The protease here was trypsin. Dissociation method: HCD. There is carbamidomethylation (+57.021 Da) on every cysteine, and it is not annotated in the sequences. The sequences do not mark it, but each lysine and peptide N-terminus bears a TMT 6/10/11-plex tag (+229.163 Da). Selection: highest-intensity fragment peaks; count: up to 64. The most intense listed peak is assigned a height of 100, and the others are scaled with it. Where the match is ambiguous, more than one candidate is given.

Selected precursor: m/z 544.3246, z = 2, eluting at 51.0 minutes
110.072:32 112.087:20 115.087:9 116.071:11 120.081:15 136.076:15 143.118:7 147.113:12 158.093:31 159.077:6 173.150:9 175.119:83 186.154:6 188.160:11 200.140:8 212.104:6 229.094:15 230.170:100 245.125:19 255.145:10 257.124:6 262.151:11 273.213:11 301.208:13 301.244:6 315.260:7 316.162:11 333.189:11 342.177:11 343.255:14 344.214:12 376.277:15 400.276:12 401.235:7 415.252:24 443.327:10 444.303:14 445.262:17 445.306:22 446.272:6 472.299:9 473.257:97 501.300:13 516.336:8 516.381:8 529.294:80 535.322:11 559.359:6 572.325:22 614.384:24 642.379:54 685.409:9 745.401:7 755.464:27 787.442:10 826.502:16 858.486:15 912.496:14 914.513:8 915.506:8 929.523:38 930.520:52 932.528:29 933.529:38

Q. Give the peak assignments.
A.
y1 +R	175.12
y2 +S	262.15
y3 +A	333.19
y4 +L	446.27
y5 +I	559.36
y7 +NN	787.44
b1 +A	301.21
b2 +N	415.25
b3 +N	529.29
b4 +I	642.38
b5 +L	755.46
b6 +A	826.50
y1-NH3	158.09
y2-NH3	245.13
y3-NH3	316.16
a1	273.21
a3	501.30
a4	614.38
prec-H2O++	535.32
int NNI	342.18
imm(R-NH3)	112.09
cleaved tag	230.17

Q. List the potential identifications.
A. ANNILASR (99%)

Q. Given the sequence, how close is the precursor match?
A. Expected m/z 544.3247; deviation -0.2 ppm.